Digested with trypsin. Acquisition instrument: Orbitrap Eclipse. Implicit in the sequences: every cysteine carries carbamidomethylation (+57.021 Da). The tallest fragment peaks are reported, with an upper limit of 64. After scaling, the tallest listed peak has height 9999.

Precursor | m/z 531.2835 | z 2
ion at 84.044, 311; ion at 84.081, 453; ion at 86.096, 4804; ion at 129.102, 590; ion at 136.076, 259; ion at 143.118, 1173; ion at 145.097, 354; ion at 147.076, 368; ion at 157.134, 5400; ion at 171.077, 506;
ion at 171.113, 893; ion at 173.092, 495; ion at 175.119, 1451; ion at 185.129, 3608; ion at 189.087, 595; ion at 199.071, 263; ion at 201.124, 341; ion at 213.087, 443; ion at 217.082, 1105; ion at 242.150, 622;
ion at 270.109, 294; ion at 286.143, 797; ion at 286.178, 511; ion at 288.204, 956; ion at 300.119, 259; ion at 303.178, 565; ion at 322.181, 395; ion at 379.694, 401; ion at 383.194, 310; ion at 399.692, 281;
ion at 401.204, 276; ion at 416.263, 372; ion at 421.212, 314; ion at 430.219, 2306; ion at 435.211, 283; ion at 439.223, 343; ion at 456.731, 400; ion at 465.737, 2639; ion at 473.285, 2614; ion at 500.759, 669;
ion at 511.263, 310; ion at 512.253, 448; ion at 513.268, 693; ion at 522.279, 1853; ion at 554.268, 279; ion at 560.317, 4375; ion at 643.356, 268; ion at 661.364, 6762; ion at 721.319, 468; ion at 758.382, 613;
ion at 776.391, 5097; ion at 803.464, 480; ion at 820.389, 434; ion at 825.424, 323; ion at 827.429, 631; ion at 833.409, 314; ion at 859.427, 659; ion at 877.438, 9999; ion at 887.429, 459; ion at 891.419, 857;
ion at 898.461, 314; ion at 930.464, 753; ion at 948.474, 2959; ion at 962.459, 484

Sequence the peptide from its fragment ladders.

With a charge of 2+, the precursor at m/z 531.2835 amounts to 1060.552 Da as a neutral molecule.

y series, read from the C-terminus, beginning at water plus a proton (19.018):
y1 175.119: +156.101 = R
y2 303.178: +128.059 = Q
y3 416.263: +113.085 = L/I
y4 473.285: +57.022 = G
y5 560.317: +87.032 = S
y6 661.364: +101.047 = T
y7 776.391: +115.027 = D
y8 877.438: +101.047 = T
y9 948.474: +71.036 = A
Mass difference, last y ion to MH+: 113.09 = L/I

b ions in order from the N-terminus, measured from a proton (1.007):
b2 185.129: +184.122 = a gap that may be A + L/I (this step gives no order)
b3 286.178: +101.049 = T
b4 401.204: +115.026 = D

Peptide match LATDTSGLQR; calc. mass 1060.551 Da. These steps cannot tell L from I.

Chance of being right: 0.99
Identified fragments: 84.04 [imm Q-17] | 86.10 [imm L/I] | 143.12 [GL-28 internal] | 145.10 [AT-28 internal] | 157.13 [a2] | 171.08 [TS-18 internal] | 171.11 [GL internal] | 173.09 [AT internal] | 175.12 [y1] | 185.13 [b2] | 189.09 [TS internal] | 199.07 [TD-18 internal] | 217.08 [TD internal] | 242.15 [LQ internal] | 286.18 [b3] | 303.18 [y2] | 322.18 [y6-18^2] | 379.69 [y7-18^2] | 383.19 [b4-18] | 401.20 [b4] | 416.26 [y3] | 430.22 [y8-18^2] | 439.22 [y8^2] | 465.74 [y9-18^2] | 473.29 [y4] | 522.28 [precursor-18^2] | 560.32 [y5] | 643.36 [y6-18] | 661.36 [y6] | 758.38 [y7-18] | 776.39 [y7] | 859.43 [y8-18] | 877.44 [y8] | 930.46 [y9-18] | 948.47 [y9]